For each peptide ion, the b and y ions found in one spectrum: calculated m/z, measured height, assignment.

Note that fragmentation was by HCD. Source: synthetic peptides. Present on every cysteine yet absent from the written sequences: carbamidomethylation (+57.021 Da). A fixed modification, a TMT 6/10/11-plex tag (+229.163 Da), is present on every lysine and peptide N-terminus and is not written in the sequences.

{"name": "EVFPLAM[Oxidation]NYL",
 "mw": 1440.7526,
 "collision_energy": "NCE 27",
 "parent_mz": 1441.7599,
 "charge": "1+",
 "mz_array": [605.350,886.524,837.417,815.486,458.281,1310.665,984.486,1033.559,1147.602,359.213,702.402,556.244,627.281],
 "intensity_array": [100,63,58,49,34,22,20,19,18,13,9,3,3],
 "ion": ["b3+","b6+","y7+","b5+","b2+","b9+","y8+","b7+","b8+","b1+","b4+","y4+","y5+"]}

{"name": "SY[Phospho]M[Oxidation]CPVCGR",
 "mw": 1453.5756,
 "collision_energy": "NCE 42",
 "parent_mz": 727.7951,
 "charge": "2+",
 "mz_array": [588.292,175.119,392.171,232.140,317.202,560.232,748.323,707.267,867.298],
 "intensity_array": [100,88,59,48,46,34,25,18,13],
 "ion": ["y5+","y1+","y3+","y2+","b1+","b2+","y6+","b3+","b4+"]}

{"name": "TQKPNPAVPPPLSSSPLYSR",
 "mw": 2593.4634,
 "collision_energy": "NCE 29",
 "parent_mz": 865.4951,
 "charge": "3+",
 "mz_array": [598.364,647.898,1300.690,602.322,650.848,1294.788,1203.637,1106.584,514.319,1195.720,816.534,562.845,896.447,553.796,1027.630,408.771,1399.758,635.351,696.424,809.415,1009.531,175.119,1567.848,331.218,459.276,722.383,457.297,700.383,1124.683,1470.795,1778.944],
 "intensity_array": [100,87,86,51,43,35,28,27,26,19,12,11,11,8,7,6,6,5,4,4,4,3,3,2,2,2,1,1,1,1,1],
 "ion": ["b7++","b8++","y12+","y11++","y12++","b8+","y11+","y10+","b5++","b7+","b3+","b6++","y8+","y10++","b5+","b3++","y13+","y5+","b9++","y7+","y9+","y1+","y15+","b1+","b2+","y6+","b4++","y13++","b6+","y14+","y17+"]}

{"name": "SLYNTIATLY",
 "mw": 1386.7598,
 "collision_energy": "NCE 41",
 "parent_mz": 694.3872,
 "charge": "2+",
 "mz_array": [808.440,707.393,593.350,430.286,921.524,317.202,992.561,396.213,182.081,295.165,1093.609],
 "intensity_array": [100,89,55,42,17,14,10,7,6,5,1],
 "ion": ["b5+","b4+","b3+","b2+","b6+","b1+","b7+","y3+","y1+","y2+","b8+"]}

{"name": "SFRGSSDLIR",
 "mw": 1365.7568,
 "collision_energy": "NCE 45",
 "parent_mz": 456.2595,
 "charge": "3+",
 "mz_array": [483.746,175.119,401.287,317.202,747.400,603.346,464.271,288.203,516.314,966.484,690.378,310.690,339.200,426.232,382.716,525.788,540.288,851.457,374.203],
 "intensity_array": [100,97,47,41,28,27,21,14,11,10,7,6,6,6,2,2,2,2,1],
 "ion": ["b7++","y1+","y3+","b1+","y7+","y5+","b2+","y2+","y4+","b7+","y6+","b3++","b4++","b6++","b5++","y9++","b8++","b6+","y7++"]}

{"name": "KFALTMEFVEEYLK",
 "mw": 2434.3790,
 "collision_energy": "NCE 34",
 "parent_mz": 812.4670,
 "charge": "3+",
 "mz_array": [640.378,713.912,763.446,376.276,910.508,827.968,892.489,489.360,652.423,781.466,510.336,575.857,1009.577,459.812,974.021,403.270,1156.645,1279.748,805.534,1019.665,1030.563,1285.688,367.752,587.428,918.618,1426.817,1525.885,294.218],
 "intensity_array": [100,83,45,44,37,35,35,32,29,28,22,20,15,13,9,8,7,5,3,3,3,3,2,2,2,2,2,1],
 "ion": ["b7++","b8++","b9++","y1+","y5+","b10++","b11++","y2+","y3+","y4+","b5++","b6++","y6+","b4++","b12++","b3++","y7+","b7+","b3+","b5+","b13++","y8+","b2++","b1+","b4+","b8+","b9+","b1++"]}

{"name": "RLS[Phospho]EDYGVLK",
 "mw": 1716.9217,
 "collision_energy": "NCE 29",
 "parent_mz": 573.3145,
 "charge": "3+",
 "mz_array": [455.715,489.360,645.450,808.513,376.276,565.758,537.247,615.292,588.428,333.681,671.834,923.540,193.639,245.184,398.202,1052.583,250.181],
 "intensity_array": [100,75,55,46,45,43,41,33,15,9,9,8,4,4,4,4,3],
 "ion": ["b5++","y2+","y4+","y5+","y1+","b7++","b6++","b8++","y3+","b3++","b9++","y6+","b1++","y2++","b4++","y7+","b2++"]}

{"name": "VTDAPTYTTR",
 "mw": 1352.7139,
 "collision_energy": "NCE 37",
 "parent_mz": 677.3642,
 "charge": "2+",
 "mz_array": [809.415,545.313,175.119,616.350,1025.490,329.239,814.451,738.378,977.514,430.286,924.442,276.167,377.214,540.278,1078.562,713.403,641.325],
 "intensity_array": [100,74,48,38,31,30,28,15,11,9,9,6,5,5,4,3,2],
 "ion": ["y7+","b3+","y1+","b4+","y9+","b1+","b6+","y6+","b7+","b2+","y8+","y2+","y3+","y4+","b8+","b5+","y5+"]}

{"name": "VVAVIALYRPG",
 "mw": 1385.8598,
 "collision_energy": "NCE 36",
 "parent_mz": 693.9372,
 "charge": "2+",
 "mz_array": [329.239,607.895,1058.636,782.534,598.413,499.344,959.567,428.307,173.092,711.497,895.618,789.462,676.378,888.530,492.257,605.341,329.193,656.421],
 "intensity_array": [100,86,78,61,57,50,48,47,42,39,26,22,18,18,8,8,7,7],
 "ion": ["b1+","b9++","y10+","b6+","b4+","b3+","y9+","b2+","y2+","b5+","b7+","y7+","y6+","y8+","y4+","y5+","y3+","b10++"]}

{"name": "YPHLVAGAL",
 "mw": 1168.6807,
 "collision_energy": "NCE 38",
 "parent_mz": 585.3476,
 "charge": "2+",
 "mz_array": [370.718,627.345,393.234,420.252,490.286,484.282,455.771,740.429,132.102,203.139,839.498,260.160,331.198],
 "intensity_array": [100,85,33,23,21,12,10,10,6,6,4,2,2],
 "ion": ["b4++","b3+","b1+","b5++","b2+","b7++","b6++","b4+","y1+","y2+","b5+","y3+","y4+"]}

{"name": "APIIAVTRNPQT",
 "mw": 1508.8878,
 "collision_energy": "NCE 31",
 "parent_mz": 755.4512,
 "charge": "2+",
 "mz_array": [301.207,1209.695,583.366,526.345,695.922,886.474,345.177,511.344,695.465,624.428,999.558,794.534,716.369,815.437,398.260,459.220,605.351,615.321,631.893,895.581,1051.682,1112.642],
 "intensity_array": [100,53,21,15,13,13,12,11,11,10,10,7,6,6,4,3,2,2,2,2,2,2],
 "ion": ["b1+","y11+","b9++","b8++","b11++","y8+","y3+","b3+","b5+","b4+","y9+","b6+","y6+","y7+","b2+","y4+","y11++","y5+","b10++","b7+","b8+","y10+"]}

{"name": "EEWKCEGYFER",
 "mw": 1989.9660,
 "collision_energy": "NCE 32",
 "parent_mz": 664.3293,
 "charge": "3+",
 "mz_array": [908.934,175.119,770.879,660.837,844.413,752.366,689.347,671.315,359.213,816.888,516.300,488.255,596.315,659.327,960.388,674.335,800.357,304.162],
 "intensity_array": [100,81,50,47,41,35,34,31,24,23,19,18,12,9,9,5,5,4],
 "ion": ["b10++","y1+","b8++","b6++","b9++","y9++","b7++","y5+","b1+","y10++","b4++","b2+","b5++","y8++","y7+","b3+","y6+","y2+"]}